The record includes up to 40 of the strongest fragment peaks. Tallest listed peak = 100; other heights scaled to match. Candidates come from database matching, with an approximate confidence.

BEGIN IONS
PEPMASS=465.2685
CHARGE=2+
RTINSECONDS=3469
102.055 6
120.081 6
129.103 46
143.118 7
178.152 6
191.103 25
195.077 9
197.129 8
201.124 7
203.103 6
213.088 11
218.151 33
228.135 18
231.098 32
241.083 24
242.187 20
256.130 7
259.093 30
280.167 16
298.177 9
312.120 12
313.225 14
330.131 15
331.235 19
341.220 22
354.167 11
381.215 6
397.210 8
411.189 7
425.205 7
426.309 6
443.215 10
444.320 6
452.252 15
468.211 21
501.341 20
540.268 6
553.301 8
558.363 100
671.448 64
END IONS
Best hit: EELGGILKA - high, 98%
Mods: none
Elemental formula: C41H72N10O14
Calculated monoisotopic mass: 928.5229 Da
Mass error: -0.5 ppm
Bonds covered: 6 of 8
Neutral mass: 928.522 Da
Ions assigned: y6 558.363, y7 671.448, y2 218.151, a2 231.098, b2 259.093, b2-18 241.083, int. LGGI 341.220, b5-18 468.211, y5 501.341, int. LK 242.187, y3 331.235, int. LGG 228.135, y3-18 313.225, b3-18 354.167, b4-18 411.189, y2-17 201.124, y4-18 426.309, y4 444.320, a1 102.055

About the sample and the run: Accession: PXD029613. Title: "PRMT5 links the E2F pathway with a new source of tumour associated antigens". Species: Homo sapiens. Sample conditions: strain: HCT116; material: colon cancer cells. Digestion protocol: none (no protease). The peptides were measured on Orbitrap Fusion Lumos.